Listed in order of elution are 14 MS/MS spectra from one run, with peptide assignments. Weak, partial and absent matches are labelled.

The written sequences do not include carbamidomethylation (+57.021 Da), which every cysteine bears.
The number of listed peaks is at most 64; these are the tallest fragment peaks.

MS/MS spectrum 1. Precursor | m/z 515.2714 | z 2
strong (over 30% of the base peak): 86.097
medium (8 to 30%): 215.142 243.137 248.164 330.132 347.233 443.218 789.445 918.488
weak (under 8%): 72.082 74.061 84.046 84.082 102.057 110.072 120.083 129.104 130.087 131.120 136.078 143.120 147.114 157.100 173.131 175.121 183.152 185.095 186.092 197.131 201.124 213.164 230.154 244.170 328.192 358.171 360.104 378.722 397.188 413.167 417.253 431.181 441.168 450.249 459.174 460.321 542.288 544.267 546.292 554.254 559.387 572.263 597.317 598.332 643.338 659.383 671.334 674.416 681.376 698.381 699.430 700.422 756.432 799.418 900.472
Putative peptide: EGSPLELER [75%]
Observed mass: 1028.528 Da
Ion assignments: 86.097 immonium L/I; 900.472 y8; 102.057 a1; 378.722 y6++; 546.292 y4; 175.121 y1; 756.432 y6; 659.383 y5; 84.046 immonium E-H2O; 417.253 y3

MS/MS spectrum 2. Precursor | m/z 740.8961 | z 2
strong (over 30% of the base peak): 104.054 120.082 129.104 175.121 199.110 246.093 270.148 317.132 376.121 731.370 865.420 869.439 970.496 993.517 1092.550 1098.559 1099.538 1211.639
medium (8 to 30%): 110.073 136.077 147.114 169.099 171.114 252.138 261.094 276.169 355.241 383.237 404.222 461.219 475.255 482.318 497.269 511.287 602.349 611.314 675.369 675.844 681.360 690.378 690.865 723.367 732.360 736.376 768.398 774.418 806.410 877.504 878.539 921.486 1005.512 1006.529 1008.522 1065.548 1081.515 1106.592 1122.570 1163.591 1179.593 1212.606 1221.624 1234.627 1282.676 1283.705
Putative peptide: TPAIQTTSTLYER [99%]
Mods: none | Calculated mass: 1479.7569 Da | Matched intensity: 34% | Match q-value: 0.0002 | Protein: Transmembrane protein 214 (TMEM214, Q6NUQ4) | Location: 50-62 | Observed mass: 1479.778 Da | Residues the ladder does not order: T9-E12
Ion assignments: 1098.559 y9; 270.148 b3; 970.496 y8; 199.110 b2; 175.121 y1; 869.439 y7; 1211.639 y10; 1282.676 y11; 171.114 a2; 383.237 b4; 690.378 y12++; 768.398 y6; 136.077 immonium Y; 511.287 b5; 681.360 y5; 252.138 b3-H2O

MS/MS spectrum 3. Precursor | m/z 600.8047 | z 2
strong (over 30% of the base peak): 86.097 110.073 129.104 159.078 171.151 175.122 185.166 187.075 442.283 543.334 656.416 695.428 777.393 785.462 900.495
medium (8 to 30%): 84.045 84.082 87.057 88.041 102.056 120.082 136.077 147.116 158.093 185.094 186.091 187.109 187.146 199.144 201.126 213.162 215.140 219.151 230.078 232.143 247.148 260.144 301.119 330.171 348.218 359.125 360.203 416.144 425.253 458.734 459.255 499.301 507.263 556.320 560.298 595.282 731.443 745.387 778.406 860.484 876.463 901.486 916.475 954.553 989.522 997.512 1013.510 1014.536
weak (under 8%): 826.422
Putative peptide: DANDELTPLGR [99%]
Mods: none | Calculated mass: 1199.5782 Da | Matched intensity: 45% | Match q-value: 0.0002 | Protein: ATP-dependent RNA helicase A (DHX9, Q08211) | Location: 843-853 | Observed mass: 1199.595 Da | Residues the ladder does not order: D1-A2, P8-L9
Ion assignments: 442.283 y4; 86.097 immonium L/I; 543.334 y5; 656.416 y6; 785.462 y7; 159.078 a2; 900.495 y8; 175.122 y1; 187.075 b2; 87.057 immonium N; 102.056 immonium E; 88.041 a1; 1014.536 y9; 84.045 immonium E-H2O; 301.119 b3; 416.144 b4; 359.125 internal NDE; 997.512 y9-NH3; 232.143 y2; 158.093 y1-NH3; 425.253 y4-NH3

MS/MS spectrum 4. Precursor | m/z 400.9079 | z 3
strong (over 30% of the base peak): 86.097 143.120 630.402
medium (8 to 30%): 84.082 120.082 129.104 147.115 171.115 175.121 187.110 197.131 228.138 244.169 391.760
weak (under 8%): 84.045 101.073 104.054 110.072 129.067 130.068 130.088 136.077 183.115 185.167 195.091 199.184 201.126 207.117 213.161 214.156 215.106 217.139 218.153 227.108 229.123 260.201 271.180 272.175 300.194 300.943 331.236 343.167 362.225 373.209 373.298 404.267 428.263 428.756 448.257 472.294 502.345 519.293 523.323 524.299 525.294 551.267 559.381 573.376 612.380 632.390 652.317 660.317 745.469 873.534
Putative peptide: LDVQLLDTKR [45%]
Observed mass: 1199.702 Da
Ion assignments: 86.097 immonium L/I; 175.121 y1; 84.082 immonium K-NH3; 201.126 a2; 745.469 y6; 101.073 immonium Q; 428.756 y7-NH3++; 428.263 y7-H2O++; 229.123 b2; 84.045 immonium Q-NH3; 519.293 y4; 404.267 y3; 873.534 y7; 300.194 a3; 343.167 internal DVQ

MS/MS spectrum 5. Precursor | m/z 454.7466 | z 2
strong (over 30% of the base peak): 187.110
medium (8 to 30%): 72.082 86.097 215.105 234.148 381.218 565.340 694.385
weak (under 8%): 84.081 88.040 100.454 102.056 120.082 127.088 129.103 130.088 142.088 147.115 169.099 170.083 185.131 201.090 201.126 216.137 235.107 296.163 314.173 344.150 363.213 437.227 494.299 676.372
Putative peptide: DVEAIFSK [99%]
Mods: none | Calculated mass: 907.4651 Da | Matched intensity: 92% | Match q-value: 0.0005 | Observed mass: 907.479 Da | Residues the ladder does not order: D1-V2
Ion assignments: 187.110 a2; 694.385 y6; 381.218 y3; 215.105 b2; 234.148 y2; 72.082 immonium V; 565.340 y5; 86.097 immonium L/I; 314.173 internal EAI; 676.372 y6-H2O; 494.299 y4; 201.090 internal EA; 147.115 y1; 120.082 immonium F; 88.040 a1; 129.103 y1-H2O; 344.150 b3; 216.137 y2-H2O; 102.056 immonium E; 296.163 internal EAI-H2O; 84.081 immonium K-NH3; 130.088 y1-NH3; 185.131 internal AI

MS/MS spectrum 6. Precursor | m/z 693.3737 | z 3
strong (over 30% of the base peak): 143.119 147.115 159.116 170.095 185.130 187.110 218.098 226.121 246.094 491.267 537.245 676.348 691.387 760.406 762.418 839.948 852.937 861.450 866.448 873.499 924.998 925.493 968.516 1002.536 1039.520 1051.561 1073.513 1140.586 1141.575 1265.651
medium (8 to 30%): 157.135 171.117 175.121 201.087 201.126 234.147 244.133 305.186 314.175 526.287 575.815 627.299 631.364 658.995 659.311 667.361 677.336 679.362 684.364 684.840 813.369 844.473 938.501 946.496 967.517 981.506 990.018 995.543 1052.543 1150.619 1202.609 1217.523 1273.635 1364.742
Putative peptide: VSGLGEK(carb)VDVGKDQEFTVK [85%]
Mods: carbamylation on K7 | Calculated mass: 2077.0691 Da | Matched intensity: 26% | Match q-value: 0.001 | Protein: Filamin-A (FLNA, P21333) | Location: 976-994 | Observed mass: 2077.099 Da | Residues the ladder does not order: G5-K7, G11-F16, T17-V18
Ion assignments: 861.450 y15++; 226.121 b3-H2O; 1051.561 y9; 159.116 a2; 147.115 y1; 852.937 y15-NH3++; 1265.651 y11; 187.110 b2; 866.448 b16++; 990.018 y18++; 244.133 b3; 314.175 internal VDV; 1150.619 y10; 981.506 y18-NH3++; 526.287 y9++; 1364.742 y12; 946.496 y17++; 575.815 y10++

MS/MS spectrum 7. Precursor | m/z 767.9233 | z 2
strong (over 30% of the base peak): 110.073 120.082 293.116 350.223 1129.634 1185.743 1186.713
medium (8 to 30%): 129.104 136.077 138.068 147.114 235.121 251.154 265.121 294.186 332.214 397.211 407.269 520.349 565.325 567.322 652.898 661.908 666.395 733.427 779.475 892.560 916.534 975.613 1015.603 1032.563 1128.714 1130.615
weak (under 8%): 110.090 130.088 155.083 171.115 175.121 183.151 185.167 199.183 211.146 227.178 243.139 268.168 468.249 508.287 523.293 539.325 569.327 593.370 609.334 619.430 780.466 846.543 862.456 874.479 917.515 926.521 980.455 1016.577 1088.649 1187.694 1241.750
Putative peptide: YEIPGLEPITFAGK [99%]
Mods: none | Calculated mass: 1533.8079 Da | Matched intensity: 29% | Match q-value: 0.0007 | Protein: Large ribosomal subunit protein mL37 (MRPL37, Q9BZE1) | Location: 50-63 | Observed mass: 1533.832 Da | Residues the ladder does not order: Y1-E2, G5-L6, P8-I9, T10-G13
Ion assignments: 293.116 b2; 1129.634 y11; 120.082 immonium F; 733.427 y7; 565.325 y11++; 265.121 a2; 147.114 y1; 136.077 immonium Y; 129.104 y1-H2O; 397.211 internal EIPG; 1032.563 y10; 130.088 y1-NH3; 508.287 y10-NH3++; 862.456 y8; 268.168 internal IPG; 523.293 y5

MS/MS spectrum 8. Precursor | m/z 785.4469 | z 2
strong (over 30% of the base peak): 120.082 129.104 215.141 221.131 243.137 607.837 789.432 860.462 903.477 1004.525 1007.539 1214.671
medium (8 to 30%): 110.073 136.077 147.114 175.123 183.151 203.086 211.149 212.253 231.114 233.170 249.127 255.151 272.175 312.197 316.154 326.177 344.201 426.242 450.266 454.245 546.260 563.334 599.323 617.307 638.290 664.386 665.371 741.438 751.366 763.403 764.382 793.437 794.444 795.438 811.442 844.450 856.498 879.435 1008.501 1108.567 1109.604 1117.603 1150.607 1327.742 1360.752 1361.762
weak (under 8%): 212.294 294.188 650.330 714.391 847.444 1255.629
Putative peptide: IELPLTNPELFQR [99%]
Mods: none | Calculated mass: 1568.8562 Da | Matched intensity: 45% | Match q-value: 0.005 | Protein: 26S proteasome regulatory subunit 10B (PSMC6, P62333) | Location: 149-161 | Observed mass: 1568.879 Da | Residues the ladder does not order: I1-E2, P8-E9, L10-Q12
Ion assignments: 243.137 b2; 1214.671 y10; 789.432 y6; 120.082 immonium F; 1004.525 y8; 607.837 y10++; 903.477 y7; 215.141 a2; 1007.539 b9; 175.123 y1; 1117.603 y9; 664.386 y11++; 426.242 internal PLTN; 599.323 y10-NH3++; 312.197 internal PLT; 563.334 y4; 1327.742 y11

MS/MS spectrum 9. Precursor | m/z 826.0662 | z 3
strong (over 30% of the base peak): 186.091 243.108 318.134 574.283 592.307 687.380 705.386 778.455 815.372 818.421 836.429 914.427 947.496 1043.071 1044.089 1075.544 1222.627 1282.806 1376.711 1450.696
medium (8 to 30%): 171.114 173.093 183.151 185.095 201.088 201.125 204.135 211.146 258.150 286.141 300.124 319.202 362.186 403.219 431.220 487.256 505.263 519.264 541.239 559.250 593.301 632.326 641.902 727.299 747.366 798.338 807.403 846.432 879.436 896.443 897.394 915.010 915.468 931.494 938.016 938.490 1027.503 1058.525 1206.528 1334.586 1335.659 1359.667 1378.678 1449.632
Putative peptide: unknown
Observed mass: 2475.177 Da

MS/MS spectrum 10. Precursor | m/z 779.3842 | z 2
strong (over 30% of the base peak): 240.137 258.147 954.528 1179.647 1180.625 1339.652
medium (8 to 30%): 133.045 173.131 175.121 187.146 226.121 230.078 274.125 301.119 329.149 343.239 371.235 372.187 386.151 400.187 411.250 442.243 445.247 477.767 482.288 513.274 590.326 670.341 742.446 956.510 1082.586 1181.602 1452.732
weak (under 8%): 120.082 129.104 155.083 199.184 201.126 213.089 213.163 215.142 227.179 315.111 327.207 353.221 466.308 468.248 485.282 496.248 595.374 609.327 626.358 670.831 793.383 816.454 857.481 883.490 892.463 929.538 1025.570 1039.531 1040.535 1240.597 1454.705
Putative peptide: GIM(ox)NSFVNDIFER [65%]
Observed mass: 1556.754 Da
Ion assignments: 175.121 y1; 793.383 y6; 892.463 y7; 120.082 immonium F; 1040.535 y8 13C; 1039.531 y8; 1240.597 y10

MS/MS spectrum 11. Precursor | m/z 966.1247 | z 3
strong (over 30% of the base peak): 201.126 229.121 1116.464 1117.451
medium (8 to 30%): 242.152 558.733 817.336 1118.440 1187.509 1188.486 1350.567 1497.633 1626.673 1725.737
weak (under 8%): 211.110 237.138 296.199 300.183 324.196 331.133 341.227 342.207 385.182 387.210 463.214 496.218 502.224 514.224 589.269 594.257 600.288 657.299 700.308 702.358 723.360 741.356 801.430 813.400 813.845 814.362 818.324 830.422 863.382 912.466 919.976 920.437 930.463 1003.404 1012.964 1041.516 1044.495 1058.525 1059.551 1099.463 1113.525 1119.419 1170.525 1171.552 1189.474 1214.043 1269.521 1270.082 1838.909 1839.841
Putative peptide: EVIQSDSLWLVEFYAP(ox)WCGHCQR [90%]
Mods: oxidation on P16 | Calculated mass: 2895.3109 Da | Matched intensity: 62% | Protein: Protein disulfide-isomerase A6 (PDIA6, Q15084) | Location: 38-60 | Observed mass: 2895.352 Da | Residues the ladder does not order: E1-V2, D6-L8, G19-H20, C21-R23
Ion assignments: 1116.464 y8; 229.121 b2; 201.126 a2; 1187.509 y9; 1626.673 y12; 1350.567 y10; 558.733 y8++; 1497.633 y11; 242.152 internal IQ; 1725.737 y13; 817.336 y6; 657.299 y5; 342.207 b3; 324.196 b3-H2O; 1012.964 y15++; 211.110 b2-H2O; 1058.525 b9; 1214.043 y19++; 463.214 y3; 1003.404 y7; 594.257 y9++; 863.382 y13++; 813.845 y12++; 1170.525 y18++; 1041.516 b9-NH3; 387.210 internal SLW; 741.356 b7-H2O

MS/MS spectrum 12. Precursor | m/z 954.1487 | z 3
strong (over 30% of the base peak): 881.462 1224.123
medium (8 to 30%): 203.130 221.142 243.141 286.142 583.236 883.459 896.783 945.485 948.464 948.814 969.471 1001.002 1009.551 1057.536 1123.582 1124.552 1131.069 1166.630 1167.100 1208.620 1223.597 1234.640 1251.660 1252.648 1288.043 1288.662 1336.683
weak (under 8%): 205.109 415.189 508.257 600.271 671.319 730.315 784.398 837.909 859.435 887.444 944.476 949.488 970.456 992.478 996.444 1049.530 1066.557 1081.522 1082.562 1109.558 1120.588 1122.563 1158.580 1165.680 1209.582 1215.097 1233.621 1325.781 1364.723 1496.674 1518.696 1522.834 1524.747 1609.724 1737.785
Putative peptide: unassigned
Observed mass: 2859.424 Da

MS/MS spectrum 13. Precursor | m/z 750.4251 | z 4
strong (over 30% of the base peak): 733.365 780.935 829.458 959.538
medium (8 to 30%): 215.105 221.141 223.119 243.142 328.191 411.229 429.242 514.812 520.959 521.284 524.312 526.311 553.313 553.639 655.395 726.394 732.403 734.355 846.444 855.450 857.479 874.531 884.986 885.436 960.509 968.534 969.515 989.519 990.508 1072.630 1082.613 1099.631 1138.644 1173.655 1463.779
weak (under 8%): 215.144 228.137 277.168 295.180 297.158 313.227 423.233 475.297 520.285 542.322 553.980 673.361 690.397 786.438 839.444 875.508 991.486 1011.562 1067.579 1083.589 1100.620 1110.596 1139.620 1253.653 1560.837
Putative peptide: LGGIGQFLAK(carb)AIEPPPLDAVIEAEHTLR [85%]
Mods: carbamylation on K10 | Calculated mass: 2997.6288 Da | Matched intensity: 48% | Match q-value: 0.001 | Protein: ATP-dependent RNA helicase A (DHX9, Q08211) | Location: 810-837 | Observed mass: 2997.671 Da | Residues the ladder does not order: L1-G3, I4-F7, K10-A11, I12-E13, P16-L17, A23-E24, H25-R28
Ion assignments: 829.458 y15++; 780.935 y14++; 553.313 y15+++; 732.403 y13++; 1072.630 b21++; 968.534 y8; 411.229 internal AIEP; 520.959 y14+++; 1463.779 y13; 1099.631 b11; 884.986 y16-H2O++; 855.450 y7; 857.479 b9; 1082.613 b11-NH3; 1138.644 y10; 526.311 y4; 726.394 y6; 1067.579 y9; 1253.653 y11; 786.438 b8; 228.137 b3; 673.361 b7; 1560.837 y14; 1011.562 b10-NH3

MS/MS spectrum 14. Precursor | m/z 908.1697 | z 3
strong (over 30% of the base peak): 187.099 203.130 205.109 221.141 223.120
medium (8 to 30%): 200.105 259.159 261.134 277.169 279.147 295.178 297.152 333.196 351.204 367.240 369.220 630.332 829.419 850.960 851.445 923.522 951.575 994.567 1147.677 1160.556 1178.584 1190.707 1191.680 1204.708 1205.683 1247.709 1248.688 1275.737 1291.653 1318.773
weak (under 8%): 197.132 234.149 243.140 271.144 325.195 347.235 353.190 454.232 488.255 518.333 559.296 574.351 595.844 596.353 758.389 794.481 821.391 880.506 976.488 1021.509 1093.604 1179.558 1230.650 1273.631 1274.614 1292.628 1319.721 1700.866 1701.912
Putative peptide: AGAAPYVQAFDSLLAGPVAEYLK(carb)ISK [90%]
Mods: carbamylation on K23 | Calculated mass: 2721.4378 Da | Matched intensity: 25% | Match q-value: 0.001 | Protein: Adenylyl cyclase-associated protein 1 (CAP1, Q01518) | Location: 38-63 | Observed mass: 2721.487 Da | Residues the ladder does not order: A1-A3, P5-V7, D11-L13, L14-A15, Y21-L22, S25-K26
Ion assignments: 1247.709 y11; 994.567 y8; 1190.707 y10; 200.105 b3; 1160.556 b12-H2O; 923.522 y7; 1291.653 b13; 630.332 b7; 829.419 b9; 271.144 b4; 595.844 y10++; 794.481 y6; 234.149 y2; 1273.631 b13-H2O; 488.255 internal PYVQ; 758.389 b8; 347.235 y3; 518.333 y4; 1274.614 b13-NH3; 1230.650 y11-NH3; 559.296 internal PYVQA; 1093.604 y9; 976.488 b10

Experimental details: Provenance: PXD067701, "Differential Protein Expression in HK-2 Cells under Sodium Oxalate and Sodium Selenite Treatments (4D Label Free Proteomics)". The origin of the sample is Homo sapiens. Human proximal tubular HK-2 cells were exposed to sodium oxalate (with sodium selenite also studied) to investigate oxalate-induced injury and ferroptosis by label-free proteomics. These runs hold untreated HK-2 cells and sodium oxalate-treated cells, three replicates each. Enzyme used for proteolysis: trypsin. The mass spectrometer used was Q Exactive, with HCD as the fragmentation method.